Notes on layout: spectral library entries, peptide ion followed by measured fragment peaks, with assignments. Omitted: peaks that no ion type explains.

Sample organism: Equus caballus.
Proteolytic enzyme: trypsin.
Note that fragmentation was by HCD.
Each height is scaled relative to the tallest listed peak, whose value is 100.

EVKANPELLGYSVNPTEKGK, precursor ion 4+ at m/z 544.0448
147.11 22 y1
187.11 11 y2-NH3
193.10 49 int(GY-CO)
199.11 32 int(PT)
201.12 10 a2
204.13 12 y2
212.10 8 int(NP)
221.09 28 int(GY)
227.10 33 int(PE)
290.11 10 int(GYS-H2O)
308.12 10 int(GYS)
332.23 25 y3
339.20 8 b3-H2O
384.70 8 b7 2+
410.24 23 b4-H2O
456.25 21 int(PTEK)
524.28 60 b5-H2O
542.29 21 b5
590.30 25 y11 2+
621.34 10 b6-H2O
641.36 11 y6-H2O
646.84 22 y12 2+
659.37 100 y6
750.38 33 b7-H2O
756.40 9 y7-NH3
768.39 28 b7
773.41 48 y7
863.46 12 b8-H2O
872.49 22 y8
959.51 25 y9
1179.61 10 y11
How sure: 0.99

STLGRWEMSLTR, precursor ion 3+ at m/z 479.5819
158.09 26 y1-NH3
159.09 21 immonium W
161.09 36 a2
171.08 15 b2-H2O
173.13 6 int(SL-CO)
175.12 80 y1
187.14 28 int(TL-CO)
189.09 24 b2
197.13 13 int(TL-H2O)
201.12 6 int(SL)
214.13 5 int(GR)
215.14 7 int(TL)
259.14 16 y2-NH3
276.17 14 y2
284.16 4 b3-H2O
316.13 6 int(WE)
327.21 13 int(LGR)
372.22 4 y3-NH3
389.25 13 y3
458.27 3 y4-H2O
476.28 44 y4
515.29 3 b5
529.25 6 int(GRWE)
531.26 5 y8-NH3 2+
539.78 4 y8 2+
559.28 6 y9-H2O 2+
568.29 78 y9 2+
589.31 4 y5-H2O
607.32 44 y5
615.83 5 y10-H2O 2+
624.83 100 y10 2+
675.36 3 y11 2+
675.86 3 y11 2+ M+1
719.34 4 y6-NH3
736.36 22 y6
830.41 6 b7
922.45 27 y7
How sure: 0.99